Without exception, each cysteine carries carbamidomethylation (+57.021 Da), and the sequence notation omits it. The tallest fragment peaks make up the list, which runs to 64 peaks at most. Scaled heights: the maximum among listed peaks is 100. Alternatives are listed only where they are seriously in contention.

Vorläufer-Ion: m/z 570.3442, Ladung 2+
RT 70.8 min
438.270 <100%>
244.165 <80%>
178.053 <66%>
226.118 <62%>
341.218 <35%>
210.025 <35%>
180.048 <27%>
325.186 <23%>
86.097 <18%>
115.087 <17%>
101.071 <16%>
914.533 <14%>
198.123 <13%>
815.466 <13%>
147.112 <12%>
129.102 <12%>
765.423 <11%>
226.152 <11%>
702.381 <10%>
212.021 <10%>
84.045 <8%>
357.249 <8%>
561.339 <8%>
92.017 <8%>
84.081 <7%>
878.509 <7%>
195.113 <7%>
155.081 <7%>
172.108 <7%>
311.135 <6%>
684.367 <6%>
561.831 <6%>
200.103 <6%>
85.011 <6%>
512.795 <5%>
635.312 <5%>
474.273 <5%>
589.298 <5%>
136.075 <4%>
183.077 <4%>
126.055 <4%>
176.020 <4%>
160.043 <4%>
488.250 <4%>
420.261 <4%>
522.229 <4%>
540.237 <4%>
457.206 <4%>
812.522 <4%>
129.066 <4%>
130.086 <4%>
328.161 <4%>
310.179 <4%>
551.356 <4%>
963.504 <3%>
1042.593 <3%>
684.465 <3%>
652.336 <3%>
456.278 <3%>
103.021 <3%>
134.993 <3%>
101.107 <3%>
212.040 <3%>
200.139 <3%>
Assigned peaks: 147.112 = y(1) | 244.165 = y(2) | 357.249 = y(3) | 684.465 = y(6) | 812.522 = y(7) | 200.103 = b(2) | 328.161 = b(3) | 129.102 = y(1)-H2O | 130.086 = y(1)-NH3 | 226.152 = y(2)-H2O | 183.077 = b(2)-NH3 | 311.135 = b(3)-NH3 | 540.237 = b(5)-NH3 | 652.336 = b(6)-H2O | 765.423 = b(7)-H2O | 878.509 = b(8)-H2O | 101.071 = a(1) | 172.108 = a(2) | 561.339 = parent-H2O²⁺ | 561.831 = parent-NH3²⁺ | 456.278 = int(QTLL) | 84.045 = immonium Q-NH3 | 84.081 = immonium K-NH3 | 86.097 = immonium L/I | 101.107 = immonium K
Putative peptide: QAQQTLLIPK
Est. probability: 99%
Mods: none
Molecular formula: C51H90N14O15
Theoretical neutral mass: 1138.6710 Da
Matched intensity: 32%
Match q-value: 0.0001

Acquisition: Sample origin: Drosophila melanogaster. The sample: material: whole adult flies; extract: anti-GFP immunoprecipitate. Protease for the digest: trypsin. For these measurements the instrument was Q Exactive.